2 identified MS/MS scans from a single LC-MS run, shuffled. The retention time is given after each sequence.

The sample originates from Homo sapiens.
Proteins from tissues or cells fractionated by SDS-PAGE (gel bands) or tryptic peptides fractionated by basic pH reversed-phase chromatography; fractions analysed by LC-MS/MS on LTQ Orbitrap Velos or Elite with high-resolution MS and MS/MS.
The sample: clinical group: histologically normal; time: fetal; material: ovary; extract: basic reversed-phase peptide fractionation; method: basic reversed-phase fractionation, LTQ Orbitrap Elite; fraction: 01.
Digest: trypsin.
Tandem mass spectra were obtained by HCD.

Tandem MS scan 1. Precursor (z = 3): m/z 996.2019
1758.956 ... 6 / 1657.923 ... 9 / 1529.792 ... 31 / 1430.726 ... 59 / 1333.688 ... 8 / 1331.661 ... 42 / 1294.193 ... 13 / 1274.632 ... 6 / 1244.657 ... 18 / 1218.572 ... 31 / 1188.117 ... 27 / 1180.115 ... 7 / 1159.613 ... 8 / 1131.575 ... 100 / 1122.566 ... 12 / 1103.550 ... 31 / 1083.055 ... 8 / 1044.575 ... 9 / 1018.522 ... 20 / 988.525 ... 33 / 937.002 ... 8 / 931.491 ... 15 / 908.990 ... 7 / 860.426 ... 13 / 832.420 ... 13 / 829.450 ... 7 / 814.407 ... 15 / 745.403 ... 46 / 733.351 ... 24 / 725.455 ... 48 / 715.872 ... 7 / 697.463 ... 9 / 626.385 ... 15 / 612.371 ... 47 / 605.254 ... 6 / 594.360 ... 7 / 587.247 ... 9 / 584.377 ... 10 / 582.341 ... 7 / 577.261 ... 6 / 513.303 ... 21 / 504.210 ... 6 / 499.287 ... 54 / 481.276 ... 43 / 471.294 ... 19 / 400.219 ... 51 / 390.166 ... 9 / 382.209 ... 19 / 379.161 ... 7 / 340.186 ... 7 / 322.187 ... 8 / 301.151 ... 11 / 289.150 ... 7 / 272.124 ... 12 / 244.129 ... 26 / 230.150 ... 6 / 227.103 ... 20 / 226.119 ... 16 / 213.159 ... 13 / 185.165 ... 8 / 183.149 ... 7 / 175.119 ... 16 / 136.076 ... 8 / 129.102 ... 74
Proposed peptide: VGDKVLLPEYGGTKVVLDDKDYFLFR (very strong)
Labelled peaks:
| m/z | ion |
|---|---|
| 1131.575 | y19(2+) |
| 129.102 | a2 |
| 1430.726 | y11 |
| 499.287 | b5 |
| 400.219 | b4 |
| 725.455 | b7 |
| 612.371 | b6 |
| 745.403 | y5 |
| 481.276 | b5-H2O |
| 1331.661 | y10 |
| 988.525 | y7 |
| 1529.792 | y12 |
| 1103.550 | y8 |
| 1218.572 | y9 |
| 1188.117 | y20(2+) |
| 244.129 | a3 |
| 227.103 | internal PE |
| 1018.522 | y17(2+) |
| 471.294 | a5 |
| 382.209 | b4-H2O |
| 1244.657 | y21(2+) |
| 175.119 | y1 |
| 1294.193 | y22(2+) |
| 213.159 | internal VL |
| 860.426 | y6 |
| 1122.566 | y19-H2O(2+) |
| 272.124 | b3 |
| 301.151 | internal GDK |
| 584.377 | a6 |
| 390.166 | internal PEY |
| 697.463 | a7 |
| 937.002 | y16(2+) |
| 1083.055 | y18(2+) |
| 322.187 | y2 |
| 136.076 | Y immonium |
| 185.165 | internal VL-CO |
| 594.360 | b6-H2O |
| 715.872 | y11(2+) |
| 829.450 | y13(2+) |
| 340.186 | internal LPE |
| 582.341 | y4 |
| 379.161 | internal YGGT |
| 605.254 | internal PEYGGT |
| 504.210 | internal PEYGG |
| 1758.956 | y14 |
| 230.150 | internal TK |
RT (min): 62.4

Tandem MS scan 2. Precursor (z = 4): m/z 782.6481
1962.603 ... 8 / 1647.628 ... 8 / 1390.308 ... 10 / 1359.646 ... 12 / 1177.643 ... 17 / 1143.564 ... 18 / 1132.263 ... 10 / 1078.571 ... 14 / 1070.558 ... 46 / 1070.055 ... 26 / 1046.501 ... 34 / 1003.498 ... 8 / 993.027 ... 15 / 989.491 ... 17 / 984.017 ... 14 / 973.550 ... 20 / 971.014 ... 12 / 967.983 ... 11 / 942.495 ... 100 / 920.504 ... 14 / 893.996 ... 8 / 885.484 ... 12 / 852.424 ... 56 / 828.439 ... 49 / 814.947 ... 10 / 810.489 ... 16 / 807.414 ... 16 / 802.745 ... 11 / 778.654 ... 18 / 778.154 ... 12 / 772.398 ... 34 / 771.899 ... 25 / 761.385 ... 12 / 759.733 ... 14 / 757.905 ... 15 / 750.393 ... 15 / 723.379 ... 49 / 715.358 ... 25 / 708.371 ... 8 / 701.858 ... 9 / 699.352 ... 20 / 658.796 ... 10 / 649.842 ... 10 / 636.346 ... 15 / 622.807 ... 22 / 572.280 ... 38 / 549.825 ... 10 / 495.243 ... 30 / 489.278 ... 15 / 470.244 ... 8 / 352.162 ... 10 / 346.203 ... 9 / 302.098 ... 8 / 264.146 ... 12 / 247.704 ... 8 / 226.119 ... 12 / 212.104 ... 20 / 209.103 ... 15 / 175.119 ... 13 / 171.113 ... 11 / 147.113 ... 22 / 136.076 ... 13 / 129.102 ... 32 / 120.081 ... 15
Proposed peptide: NFDRENVRIPGMLIIDTPGHESFSNLR (very strong)
Labelled peaks:
| m/z | ion |
|---|---|
| 942.495 | b16(2+) |
| 852.424 | y7 |
| 723.379 | y6 |
| 828.439 | b14(2+) |
| 1070.558 | b19(2+) isotope |
| 572.280 | y10(2+) |
| 1046.501 | y9 |
| 772.398 | b13(2+) isotope |
| 495.243 | y8(2+) |
| 1070.055 | b19(2+) |
| 715.358 | b12(2+) |
| 771.899 | b13(2+) |
| 622.807 | y11(2+) |
| 1143.564 | y10 |
| 989.491 | y8 |
| 120.081 | F immonium |
| 993.027 | b17(2+) |
| 489.278 | y4 |
| 636.346 | y5 |
| 984.017 | b17-H2O(2+) |
| 175.119 | y1 |
| 1359.646 | y12 |
| 778.154 | precursor-H2O(4+) |
| 649.842 | b11(2+) |
RT (min): 59.3